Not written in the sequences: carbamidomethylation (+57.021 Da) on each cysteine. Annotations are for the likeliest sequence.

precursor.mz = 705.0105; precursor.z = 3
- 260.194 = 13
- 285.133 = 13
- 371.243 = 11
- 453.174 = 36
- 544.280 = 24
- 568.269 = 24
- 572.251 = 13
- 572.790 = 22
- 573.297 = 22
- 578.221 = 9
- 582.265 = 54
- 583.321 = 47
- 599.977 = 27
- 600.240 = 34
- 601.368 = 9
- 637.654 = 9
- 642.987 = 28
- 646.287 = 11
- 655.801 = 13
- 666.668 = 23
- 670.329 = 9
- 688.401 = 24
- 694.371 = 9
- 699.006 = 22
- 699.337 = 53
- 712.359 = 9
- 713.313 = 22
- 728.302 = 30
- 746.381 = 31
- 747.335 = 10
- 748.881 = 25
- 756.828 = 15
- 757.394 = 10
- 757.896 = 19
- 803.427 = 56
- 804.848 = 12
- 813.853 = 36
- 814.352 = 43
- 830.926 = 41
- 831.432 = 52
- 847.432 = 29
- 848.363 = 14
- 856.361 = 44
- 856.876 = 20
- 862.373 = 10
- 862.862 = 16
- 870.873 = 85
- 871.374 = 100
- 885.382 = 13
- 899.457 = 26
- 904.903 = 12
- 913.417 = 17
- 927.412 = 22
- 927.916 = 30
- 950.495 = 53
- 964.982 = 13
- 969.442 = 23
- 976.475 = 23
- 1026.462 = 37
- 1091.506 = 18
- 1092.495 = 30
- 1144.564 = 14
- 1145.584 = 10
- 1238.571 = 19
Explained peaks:
mz,ion
871.374,b15++ isotope
870.873,b15++
803.427,y7
582.265,b10++
699.337,parent-NH3+++
950.495,y8
831.432,y14++ isotope
856.361,b7
814.352,b14++ isotope
830.926,y14++
1026.462,b9
813.853,b14++
453.174,b4
600.240,b5
728.302,b6
927.916,b16++ isotope
642.987,y16+++
599.977,y15+++
899.457,y15++
748.881,y13-NH3++
688.401,y6
544.280,y9++
666.668,y17+++
969.442,b8
573.297,y10++ isotope
572.790,y10++
713.313,b12++
927.412,b16++
699.006,parent-H2O+++
757.896,y13++ isotope
756.828,b13++
1144.564,y10
572.251,a5
285.133,internal HF
655.801,b11++
260.194,y2
804.848,b14-H2O++
757.394,y13++
601.368,y5
Sequence: DAEHFQQIGHFDSNNILK (very high)
Molecular formula: C93H137N27O30
Calculated mass: 2112.0025 Da
Precursor error: +3.4 ppm
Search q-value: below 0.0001
Neutral mass: 2112.010 Da
Order not shown by the fragments: L17-K18
Likely also present: AVFDETYPDPVR/2 at m/z 704.84, with y3 371.243, y5 583.321, y6 746.381, y7 847.432, y8 976.475, y9 1091.506, y10 1238.571

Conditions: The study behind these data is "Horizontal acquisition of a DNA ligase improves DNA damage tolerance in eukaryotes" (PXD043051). The sample originates from Adineta vaga. Conditions of this sample: material: whole animal soluble protein extract. The digestion used trypsin. The measurements were made on timsTOF Pro.